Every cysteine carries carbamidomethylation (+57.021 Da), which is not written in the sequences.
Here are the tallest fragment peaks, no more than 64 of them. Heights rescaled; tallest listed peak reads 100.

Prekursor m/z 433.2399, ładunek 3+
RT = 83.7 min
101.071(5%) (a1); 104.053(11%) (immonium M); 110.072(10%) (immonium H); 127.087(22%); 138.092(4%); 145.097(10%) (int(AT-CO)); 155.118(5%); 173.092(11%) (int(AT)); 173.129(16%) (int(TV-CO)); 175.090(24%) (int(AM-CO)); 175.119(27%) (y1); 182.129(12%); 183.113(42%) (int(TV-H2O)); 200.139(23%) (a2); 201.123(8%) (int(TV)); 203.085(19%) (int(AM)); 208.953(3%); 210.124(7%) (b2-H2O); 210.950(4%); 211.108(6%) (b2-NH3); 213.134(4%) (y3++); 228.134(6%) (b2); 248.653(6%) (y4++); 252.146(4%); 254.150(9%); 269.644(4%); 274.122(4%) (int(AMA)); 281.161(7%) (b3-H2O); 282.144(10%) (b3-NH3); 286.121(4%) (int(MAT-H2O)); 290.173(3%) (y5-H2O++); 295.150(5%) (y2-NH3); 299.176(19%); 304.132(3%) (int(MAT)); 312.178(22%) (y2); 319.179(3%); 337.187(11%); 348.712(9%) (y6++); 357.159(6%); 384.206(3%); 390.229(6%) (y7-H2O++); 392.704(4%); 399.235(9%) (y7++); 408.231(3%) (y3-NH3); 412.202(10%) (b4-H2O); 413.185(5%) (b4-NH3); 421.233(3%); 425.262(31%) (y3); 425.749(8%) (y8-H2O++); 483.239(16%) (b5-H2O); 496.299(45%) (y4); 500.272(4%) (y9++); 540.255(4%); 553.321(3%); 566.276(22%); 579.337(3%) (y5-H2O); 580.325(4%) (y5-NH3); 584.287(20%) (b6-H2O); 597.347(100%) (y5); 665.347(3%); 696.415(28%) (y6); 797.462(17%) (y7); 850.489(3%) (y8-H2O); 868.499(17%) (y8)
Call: QVAMATVTALHR
ID confidence: 99%
Not ruled out: n/a
Modifications: none
Molecular formula: C55H96N18O16S
Theoretical neutral mass: 1296.6972 Da
Cleavages seen: 10 of 11
Neutral mass: 1296.698 Da
Order not fixed by the main ion series: Q1-V2

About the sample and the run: Taxon: Homo sapiens. The sample: method: Q Exactive, LC-MS/MS. Fragmentation by HCD.